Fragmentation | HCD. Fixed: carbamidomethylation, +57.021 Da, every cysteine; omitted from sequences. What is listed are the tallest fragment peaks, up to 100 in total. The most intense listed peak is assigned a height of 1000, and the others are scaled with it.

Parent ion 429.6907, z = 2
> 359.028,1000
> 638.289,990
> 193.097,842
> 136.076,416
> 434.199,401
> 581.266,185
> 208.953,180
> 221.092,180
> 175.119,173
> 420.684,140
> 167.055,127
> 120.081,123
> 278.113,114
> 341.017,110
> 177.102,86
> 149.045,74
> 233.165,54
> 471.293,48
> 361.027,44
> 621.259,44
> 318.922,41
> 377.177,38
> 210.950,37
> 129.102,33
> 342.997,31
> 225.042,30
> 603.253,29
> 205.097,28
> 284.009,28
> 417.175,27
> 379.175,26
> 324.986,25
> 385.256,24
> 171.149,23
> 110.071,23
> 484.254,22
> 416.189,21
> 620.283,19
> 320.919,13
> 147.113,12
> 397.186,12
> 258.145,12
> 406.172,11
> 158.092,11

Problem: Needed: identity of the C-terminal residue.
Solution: Arginine (R).

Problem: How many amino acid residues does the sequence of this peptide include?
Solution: 8 amino acid residues.

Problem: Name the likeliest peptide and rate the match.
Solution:
1) GYGFGSDR - secure

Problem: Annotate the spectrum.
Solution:
120.081 imm(F)
136.076 imm(Y)
158.092 y1-NH3
175.119 y1
177.102 GF-CO internal
193.097 a2
205.097 GF internal
221.092 b2
278.113 b3
377.177 y3
416.189 y4-H2O
417.175 y4-NH3
420.684 precursor-H2O(2+)
434.199 y4
581.266 y5
620.283 y6-H2O
621.259 y6-NH3
638.289 y6

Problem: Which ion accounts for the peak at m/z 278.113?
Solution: m/z 278.113 represents b3, namely the first 3 residues (GYG), charge 1+.

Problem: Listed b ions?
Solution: b2 and b3.

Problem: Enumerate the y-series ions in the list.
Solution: y1, y3, y4, y5 and y6.